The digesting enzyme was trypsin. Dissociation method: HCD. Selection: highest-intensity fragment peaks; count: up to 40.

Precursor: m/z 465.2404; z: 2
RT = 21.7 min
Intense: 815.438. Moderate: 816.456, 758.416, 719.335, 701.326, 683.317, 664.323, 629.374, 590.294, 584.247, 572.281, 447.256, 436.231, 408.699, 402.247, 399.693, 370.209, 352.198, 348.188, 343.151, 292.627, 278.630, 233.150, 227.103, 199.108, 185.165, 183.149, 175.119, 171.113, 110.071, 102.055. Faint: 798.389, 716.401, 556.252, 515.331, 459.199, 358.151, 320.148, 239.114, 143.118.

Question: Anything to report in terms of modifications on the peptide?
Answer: No modifications to list.

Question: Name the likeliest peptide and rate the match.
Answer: LPEGYHTL, probability 99%

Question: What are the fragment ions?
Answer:
102.055 E immonium
110.071 H immonium
183.149 a2
233.150 y2
352.198 y3-H2O
358.151 int(GYH)
370.209 y3
399.693 b7²⁺
408.699 y7²⁺
459.199 int(GYHT)
572.281 y5-H2O
584.247 int(PEGYH)
590.294 y5
701.326 y6-H2O
719.335 y6